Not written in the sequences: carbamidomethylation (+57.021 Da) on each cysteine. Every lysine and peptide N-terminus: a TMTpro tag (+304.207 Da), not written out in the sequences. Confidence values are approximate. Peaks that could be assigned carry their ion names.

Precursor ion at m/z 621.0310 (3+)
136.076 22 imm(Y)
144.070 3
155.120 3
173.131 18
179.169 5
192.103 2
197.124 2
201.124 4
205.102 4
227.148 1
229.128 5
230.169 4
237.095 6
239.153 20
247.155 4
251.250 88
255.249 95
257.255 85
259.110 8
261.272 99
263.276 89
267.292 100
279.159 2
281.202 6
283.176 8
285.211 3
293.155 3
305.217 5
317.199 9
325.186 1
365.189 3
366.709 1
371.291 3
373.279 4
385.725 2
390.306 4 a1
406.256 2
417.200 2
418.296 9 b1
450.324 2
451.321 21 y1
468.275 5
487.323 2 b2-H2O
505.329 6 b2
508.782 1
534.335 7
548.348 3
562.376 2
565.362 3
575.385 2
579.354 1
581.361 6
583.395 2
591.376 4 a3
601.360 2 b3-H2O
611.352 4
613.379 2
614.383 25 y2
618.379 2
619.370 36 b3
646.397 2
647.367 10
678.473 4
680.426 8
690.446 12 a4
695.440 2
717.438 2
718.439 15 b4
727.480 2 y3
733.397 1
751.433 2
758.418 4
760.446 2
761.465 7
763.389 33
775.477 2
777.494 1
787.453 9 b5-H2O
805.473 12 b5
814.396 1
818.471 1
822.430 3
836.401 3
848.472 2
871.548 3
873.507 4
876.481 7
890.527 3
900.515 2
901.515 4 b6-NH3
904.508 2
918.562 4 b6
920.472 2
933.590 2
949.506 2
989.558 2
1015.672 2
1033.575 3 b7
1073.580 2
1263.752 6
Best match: LSNVSLDTIYK - almost certain
Mods: only the fixed ones | Chemical formula: C72[13C]14H143N15[15N]4O25 | Calculated mass: 1860.0854 Da | Precursor mass error: -7.6 ppm | Explained intensity: 18% | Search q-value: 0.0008 | Precursor neutral mass: 1860.071 Da

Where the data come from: The sample is from Cricetulus griseus. Sample conditions: run type: fraction series; strain: CHO-K1 GS; material: cells; extract: tryptic peptides, high pH reversed-phase fraction; fraction: fraction 3. Enzyme used for proteolysis: trypsin. Acquired on timsTOF Pro.